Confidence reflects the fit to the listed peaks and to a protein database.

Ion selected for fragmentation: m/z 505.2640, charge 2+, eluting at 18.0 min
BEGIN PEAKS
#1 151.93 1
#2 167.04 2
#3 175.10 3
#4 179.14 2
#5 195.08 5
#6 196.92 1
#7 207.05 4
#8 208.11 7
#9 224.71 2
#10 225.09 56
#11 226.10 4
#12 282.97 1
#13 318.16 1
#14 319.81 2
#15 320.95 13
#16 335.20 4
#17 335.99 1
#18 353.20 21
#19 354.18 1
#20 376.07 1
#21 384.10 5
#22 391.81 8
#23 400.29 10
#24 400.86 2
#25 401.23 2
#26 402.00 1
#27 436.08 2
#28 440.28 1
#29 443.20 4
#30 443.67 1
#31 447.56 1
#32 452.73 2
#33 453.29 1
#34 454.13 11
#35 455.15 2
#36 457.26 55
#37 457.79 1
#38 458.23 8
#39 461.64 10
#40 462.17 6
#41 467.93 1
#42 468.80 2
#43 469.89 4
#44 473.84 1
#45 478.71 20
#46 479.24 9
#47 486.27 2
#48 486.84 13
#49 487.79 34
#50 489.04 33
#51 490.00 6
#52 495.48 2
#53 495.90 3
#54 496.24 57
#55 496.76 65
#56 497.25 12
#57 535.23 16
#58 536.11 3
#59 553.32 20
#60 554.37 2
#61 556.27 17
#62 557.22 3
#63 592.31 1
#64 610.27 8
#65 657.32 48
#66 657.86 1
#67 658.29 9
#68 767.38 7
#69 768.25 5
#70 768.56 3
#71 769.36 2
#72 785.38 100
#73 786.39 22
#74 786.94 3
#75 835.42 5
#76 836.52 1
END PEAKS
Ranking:
  SHQTVGPQR (prob. 99%)
PTMs: none | Chemical formula: C41H68N16O14 | Calculated mass: 1008.5101 Da | Explained intensity: 60% | Bonds covered: 7 of 8 | Measured neutral mass: 1008.513 Da
Ion assignments: y1+ at 175.10, b2-H2O+ at 207.05, b2+ at 225.09, b3-H2O+ at 335.20, b3+ at 353.20, b3+ isotope at 354.18, y3+ at 400.29, b4+ at 454.13, b4+ isotope at 455.15, y4+ at 457.26, y8++ at 461.64, prec-H2O++ at 496.24, b5-H2O+ at 535.23, b5-H2O+ isotope at 536.11, b5+ at 553.32, b5+ isotope at 554.37, y5+ at 556.27, y5+ isotope at 557.22, b6+ at 610.27, y6+ at 657.32, y7-H2O+ at 767.38, y7+ at 785.38, y7+ isotope at 786.39, b8+ at 835.42, b8+ isotope at 836.52

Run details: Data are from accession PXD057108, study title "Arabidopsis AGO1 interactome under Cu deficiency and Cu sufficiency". Sample: Arabidopsis thaliana. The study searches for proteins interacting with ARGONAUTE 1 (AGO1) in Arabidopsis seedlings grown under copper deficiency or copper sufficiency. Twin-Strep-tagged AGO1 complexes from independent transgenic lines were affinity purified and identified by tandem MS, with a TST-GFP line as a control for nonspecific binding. The sample: strain: Col-0; material: seedlings; time: 12 days growth; extract: Strep-Tactin affinity purification of TST-AGO1 complexes. The digest was prepared with trypsin. Fragment spectra were generated by CID and measured on Orbitrap Fusion. Fragment tolerance: 0.5 m/z.